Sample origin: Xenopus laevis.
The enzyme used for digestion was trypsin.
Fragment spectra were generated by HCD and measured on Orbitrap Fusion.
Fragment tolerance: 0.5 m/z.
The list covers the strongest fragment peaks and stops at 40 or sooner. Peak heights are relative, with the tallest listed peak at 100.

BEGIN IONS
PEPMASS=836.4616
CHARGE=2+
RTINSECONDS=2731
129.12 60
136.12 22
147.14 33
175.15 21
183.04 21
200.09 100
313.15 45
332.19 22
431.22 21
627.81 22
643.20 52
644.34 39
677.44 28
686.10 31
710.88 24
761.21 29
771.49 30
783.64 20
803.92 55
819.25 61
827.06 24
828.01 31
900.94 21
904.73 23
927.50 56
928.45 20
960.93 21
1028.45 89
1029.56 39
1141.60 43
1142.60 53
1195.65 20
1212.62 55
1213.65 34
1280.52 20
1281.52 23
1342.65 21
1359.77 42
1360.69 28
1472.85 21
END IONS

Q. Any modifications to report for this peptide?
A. Negative.

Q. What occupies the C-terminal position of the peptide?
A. Lysine, symbol K.

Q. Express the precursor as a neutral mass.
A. Neutral mass: 1670.909 Da; formula: (m/z − 1.00728) × 2.

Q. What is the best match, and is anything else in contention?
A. AQLFALTGVQPDRQK
How sure: 0.99

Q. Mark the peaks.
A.
b2: 200.09
y9: 1028.45
y1-H2O: 129.12
y8: 927.50
y11: 1212.62
y5: 643.20
b3: 313.15
y10: 1141.60
y12: 1359.77
y11 isotope: 1213.65
y1: 147.14
y6: 771.49
y12 isotope: 1360.69
y3: 431.22
y12-NH3: 1342.65
y13: 1472.85
b2-NH3: 183.04
y8 isotope: 928.45
y11-NH3: 1195.65

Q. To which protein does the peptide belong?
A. Ubiquitin carboxyl-terminal hydrolase (XELAEV_18031896mg, A0A974CQ80), residues 31 to 45 (not unique: other genes encoding it, 1).

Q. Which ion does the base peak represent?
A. The m/z 200.09 peak is b2, meaning the first 2 residues (AQ), charge 1+.

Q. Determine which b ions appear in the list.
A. b2 and b3.

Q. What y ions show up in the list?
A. y1, y3, y5, y6, y8, y9, y10, y11, y12 and y13.